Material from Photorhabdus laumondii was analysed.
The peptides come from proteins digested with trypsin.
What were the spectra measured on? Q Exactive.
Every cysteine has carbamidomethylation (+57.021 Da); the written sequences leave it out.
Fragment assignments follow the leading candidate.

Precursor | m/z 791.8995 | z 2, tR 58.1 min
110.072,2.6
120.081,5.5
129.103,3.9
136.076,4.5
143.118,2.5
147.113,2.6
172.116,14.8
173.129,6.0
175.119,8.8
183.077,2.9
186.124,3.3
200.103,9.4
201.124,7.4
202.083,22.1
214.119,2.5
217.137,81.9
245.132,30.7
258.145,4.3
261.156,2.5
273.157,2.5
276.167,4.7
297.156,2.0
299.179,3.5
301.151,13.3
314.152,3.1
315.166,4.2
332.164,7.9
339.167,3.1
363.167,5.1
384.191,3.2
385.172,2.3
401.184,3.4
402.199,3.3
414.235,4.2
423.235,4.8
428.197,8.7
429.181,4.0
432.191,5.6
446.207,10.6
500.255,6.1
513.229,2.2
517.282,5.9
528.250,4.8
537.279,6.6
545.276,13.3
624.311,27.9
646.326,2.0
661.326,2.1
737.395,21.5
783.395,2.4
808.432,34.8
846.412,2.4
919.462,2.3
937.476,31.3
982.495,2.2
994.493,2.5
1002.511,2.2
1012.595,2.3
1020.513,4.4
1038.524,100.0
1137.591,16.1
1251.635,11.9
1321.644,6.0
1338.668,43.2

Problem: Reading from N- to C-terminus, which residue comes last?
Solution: Arginine, symbol R.

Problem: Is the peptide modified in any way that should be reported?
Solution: No, none to report.

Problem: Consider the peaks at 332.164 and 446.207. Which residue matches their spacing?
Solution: It works out to 114.043, which fits asparagine (N) (residue mass 114.043).

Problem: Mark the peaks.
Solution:
175.119	y1
276.167	y2
423.235	y3
537.279	y4
624.311	y5
737.395	y6
808.432	y7
937.476	y8
1038.524	y9
1137.591	y10
1251.635	y11
1338.668	y12
245.132	b2
332.164	b3
446.207	b4
545.276	b5
646.326	b6
846.412	b8
919.462	y8-H2O
1020.513	y9-H2O
1321.644	y12-NH3
661.326	y12-NH3^2+
314.152	b3-H2O
428.197	b4-H2O
429.181	b4-NH3
528.250	b5-NH3
217.137	a2
517.282	a5
173.129	internal IS-CO
186.124	internal NV-CO
201.124	internal IS
202.083	internal SN
214.119	internal NV
297.156	internal ISN-H2O
301.151	internal SNV
315.166	internal ISN
363.167	internal NFT
402.199	internal SNVT
414.235	internal ISNV
120.081	F immonium

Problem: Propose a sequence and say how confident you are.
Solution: MISNVTEALSNFTR
Confidence: 0.99
Could also be: none

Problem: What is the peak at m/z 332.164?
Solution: The ion b3 gives the peak at m/z 332.164; it corresponds to the first 3 residues (MIS), charge 1+.

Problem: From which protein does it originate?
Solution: Protein Syd (syd, P60155), residues 1 to 14.

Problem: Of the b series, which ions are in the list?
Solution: b2, b3, b4, b5, b6 and b8.